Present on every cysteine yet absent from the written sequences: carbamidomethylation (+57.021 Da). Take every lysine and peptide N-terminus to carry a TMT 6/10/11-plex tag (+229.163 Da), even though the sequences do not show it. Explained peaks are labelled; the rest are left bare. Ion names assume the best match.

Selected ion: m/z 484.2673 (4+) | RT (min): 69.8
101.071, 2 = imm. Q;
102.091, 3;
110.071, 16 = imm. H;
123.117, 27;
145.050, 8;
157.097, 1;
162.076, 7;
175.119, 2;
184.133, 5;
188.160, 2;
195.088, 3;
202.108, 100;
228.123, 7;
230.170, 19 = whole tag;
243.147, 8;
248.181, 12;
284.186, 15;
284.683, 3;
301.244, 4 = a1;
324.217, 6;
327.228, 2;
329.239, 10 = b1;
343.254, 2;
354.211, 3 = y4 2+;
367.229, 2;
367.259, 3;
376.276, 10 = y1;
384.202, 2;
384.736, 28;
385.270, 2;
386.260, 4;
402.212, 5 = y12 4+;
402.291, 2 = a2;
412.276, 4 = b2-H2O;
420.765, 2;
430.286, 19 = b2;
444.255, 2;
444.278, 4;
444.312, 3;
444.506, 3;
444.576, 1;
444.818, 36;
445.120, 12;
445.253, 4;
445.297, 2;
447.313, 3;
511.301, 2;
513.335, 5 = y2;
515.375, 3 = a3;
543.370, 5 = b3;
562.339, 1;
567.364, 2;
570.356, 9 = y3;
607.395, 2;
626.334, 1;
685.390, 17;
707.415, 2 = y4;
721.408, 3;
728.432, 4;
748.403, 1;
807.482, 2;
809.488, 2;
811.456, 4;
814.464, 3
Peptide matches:
* VTIPSQDQEHGHK, probability 0.99
Elemental formula: C78[13C]8H138N22[15N]2O26
Theoretical neutral mass: 1933.0423 Da
Precursor error: -1.1 ppm
Share of listed intensity explained: 24%
Source protein: Semenogelin-2 (SEMG2, Q02383)
Residues: 450-462
Taxon: Homo sapiens
Order taken from the database: P4-E9

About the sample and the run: This one is from Homo sapiens. The study sought seminal plasma proteome signatures of infertile men grouped by semen parameters (normozoospermic, asthenozoospermic, oligozoospermic, azoospermic; 4 each). It used TMT 10-plex quantification in two multiplex pools, each with 8 patient samples plus a pooled internal control, and analysed stable-protein pairs. The single deposited run is one multiplexed pool mixing several patient groups. Recorded for this sample: material: seminal plasma. Digestion of the proteins employed trypsin. Tandem mass spectra were obtained on LTQ Orbitrap Velos by means of HCD fragmentation.